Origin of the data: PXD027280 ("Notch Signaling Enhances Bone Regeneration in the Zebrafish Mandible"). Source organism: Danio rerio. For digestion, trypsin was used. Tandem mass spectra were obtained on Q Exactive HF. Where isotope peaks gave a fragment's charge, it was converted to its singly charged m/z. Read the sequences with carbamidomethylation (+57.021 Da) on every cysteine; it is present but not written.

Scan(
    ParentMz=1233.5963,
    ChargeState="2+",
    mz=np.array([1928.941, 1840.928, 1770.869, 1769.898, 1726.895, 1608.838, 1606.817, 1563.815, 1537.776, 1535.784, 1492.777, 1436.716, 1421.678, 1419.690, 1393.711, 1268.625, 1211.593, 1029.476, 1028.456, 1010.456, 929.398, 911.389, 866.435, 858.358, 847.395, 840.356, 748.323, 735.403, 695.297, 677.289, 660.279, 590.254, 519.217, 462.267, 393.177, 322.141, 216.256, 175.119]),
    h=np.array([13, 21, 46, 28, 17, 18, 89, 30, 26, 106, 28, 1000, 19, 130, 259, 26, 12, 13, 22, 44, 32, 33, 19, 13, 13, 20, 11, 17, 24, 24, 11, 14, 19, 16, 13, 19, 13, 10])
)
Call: GYTSQSAYAVPAGSTRMSSVTSVR selected as M+3
Assignment confidence: strong
Modifications: none | Matched intensity: 14% | From protein: Keratin 4 (krt4, F1QK60) | Position in protein: 17-40 | Species: Danio rerio
Fragment annotation: 1010.456 b10-H2O; 911.389 b9-H2O; 929.398 b9; 695.297 b7; 677.289 b7-H2O; 1028.456 b10; 840.356 b8-H2O; 322.141 b3; 519.217 b5-H2O; 866.435 y8; 735.403 y7; 462.267 y4; 858.358 b8; 175.119 y1